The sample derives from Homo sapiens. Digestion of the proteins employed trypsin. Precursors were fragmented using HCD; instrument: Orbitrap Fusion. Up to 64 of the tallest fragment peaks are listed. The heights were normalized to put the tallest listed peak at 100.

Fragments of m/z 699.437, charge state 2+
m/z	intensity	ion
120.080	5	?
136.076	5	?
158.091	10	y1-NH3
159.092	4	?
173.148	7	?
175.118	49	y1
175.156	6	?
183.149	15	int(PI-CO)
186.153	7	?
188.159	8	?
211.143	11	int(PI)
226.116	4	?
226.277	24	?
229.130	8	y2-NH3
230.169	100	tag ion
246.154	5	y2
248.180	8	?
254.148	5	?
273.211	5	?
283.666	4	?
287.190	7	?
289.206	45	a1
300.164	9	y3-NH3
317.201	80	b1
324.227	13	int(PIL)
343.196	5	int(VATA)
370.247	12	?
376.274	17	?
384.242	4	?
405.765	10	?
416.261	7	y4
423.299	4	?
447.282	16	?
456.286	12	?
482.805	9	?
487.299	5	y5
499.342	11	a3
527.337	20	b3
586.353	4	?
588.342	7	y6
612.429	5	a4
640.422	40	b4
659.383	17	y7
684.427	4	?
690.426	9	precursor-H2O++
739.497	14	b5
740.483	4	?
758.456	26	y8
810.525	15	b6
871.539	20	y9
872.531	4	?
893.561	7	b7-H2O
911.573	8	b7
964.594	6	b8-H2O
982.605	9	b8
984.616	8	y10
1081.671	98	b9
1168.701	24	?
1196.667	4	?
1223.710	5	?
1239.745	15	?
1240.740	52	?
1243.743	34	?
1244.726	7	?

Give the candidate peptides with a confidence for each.
(tmt)-SPILVATAVAAR
Assignment confidence: confident, 99%